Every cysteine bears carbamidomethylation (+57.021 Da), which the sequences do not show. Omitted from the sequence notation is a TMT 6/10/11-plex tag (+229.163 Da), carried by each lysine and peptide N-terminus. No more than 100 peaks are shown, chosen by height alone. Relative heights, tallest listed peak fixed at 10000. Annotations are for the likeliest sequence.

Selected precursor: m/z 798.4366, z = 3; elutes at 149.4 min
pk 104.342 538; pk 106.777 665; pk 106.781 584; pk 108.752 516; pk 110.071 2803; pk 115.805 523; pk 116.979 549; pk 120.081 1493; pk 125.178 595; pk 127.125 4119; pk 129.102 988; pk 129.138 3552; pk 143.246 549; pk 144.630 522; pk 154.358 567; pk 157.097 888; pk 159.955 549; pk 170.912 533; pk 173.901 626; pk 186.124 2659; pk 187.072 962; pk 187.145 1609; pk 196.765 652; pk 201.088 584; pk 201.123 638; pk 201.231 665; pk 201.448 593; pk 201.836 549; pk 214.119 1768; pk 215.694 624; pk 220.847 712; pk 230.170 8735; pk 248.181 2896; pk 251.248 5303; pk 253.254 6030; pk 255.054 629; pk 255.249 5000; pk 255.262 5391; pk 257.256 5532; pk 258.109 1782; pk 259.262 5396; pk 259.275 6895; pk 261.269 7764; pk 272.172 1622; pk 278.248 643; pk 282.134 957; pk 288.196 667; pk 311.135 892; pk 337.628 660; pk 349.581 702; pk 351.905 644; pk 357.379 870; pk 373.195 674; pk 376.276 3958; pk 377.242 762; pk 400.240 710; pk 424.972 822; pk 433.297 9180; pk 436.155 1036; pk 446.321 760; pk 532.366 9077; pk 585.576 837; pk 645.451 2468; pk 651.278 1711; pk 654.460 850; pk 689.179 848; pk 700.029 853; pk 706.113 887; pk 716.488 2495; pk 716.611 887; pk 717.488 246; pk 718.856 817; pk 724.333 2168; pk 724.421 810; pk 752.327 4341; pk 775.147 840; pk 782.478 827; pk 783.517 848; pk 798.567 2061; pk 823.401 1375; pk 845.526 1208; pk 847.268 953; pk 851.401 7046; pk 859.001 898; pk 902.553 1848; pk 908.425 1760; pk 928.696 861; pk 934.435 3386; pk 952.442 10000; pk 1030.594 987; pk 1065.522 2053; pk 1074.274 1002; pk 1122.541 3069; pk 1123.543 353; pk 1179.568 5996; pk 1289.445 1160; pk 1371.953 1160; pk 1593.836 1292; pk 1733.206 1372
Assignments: y1 +K = 376.276 | y2 +G = 433.297 | y3 +V = 532.366 | y4 +L = 645.451 | y5 +A = 716.488 | y6 +E = 845.526 | y7 +G = 902.553 | b3 +TCC = 651.278 | b4 +T = 752.327 | b5 +V = 851.401 | b6 +T = 952.442 | b7 +I = 1065.522 | b8 +G = 1122.541 | b9 +G = 1179.568 | b6-H2O = 934.435 | a4 = 724.333 | a5 = 823.401 | internal GGV = 214.119 | internal GEA = 258.109 | intact tag = 230.170 | reporter ion = 127.125 | reporter ion = 129.138 | y5 isotope = 717.488 | b8 isotope = 1123.543
Proposed sequence: TCCTVTIGGVNVGEALVGK
Estimated confidence: confident
Alternative assignments: -
Modifications: only the fixed ones
Formula: C96[13C]8H179N25[15N]2O32S2
Precursor mass error: +0.8 ppm
Bond coverage: 14 of 18
Source protein: Staphylococcal nuclease domain-containing protein 1 (MGAL_10B092222A, A0A8B6CGD1)
Residues: 486-504
Protein's organism: Mytilus galloprovincialis
Observed mass: 2392.288 Da
Residues the ladder does not order: T1-C3, V10-V12

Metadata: Biological source: Mytilus galloprovincialis. Sample details: material: oocytes; multiplexed conditions: seawater control, DMSO 1.5 M, ethylene glycol 1.5 M, each cryoprotectant with flash freezing or monitored slow freezing; fraction: 6. Peptides were produced with trypsin as the protease. Note that the instrument was LTQ Orbitrap Elite.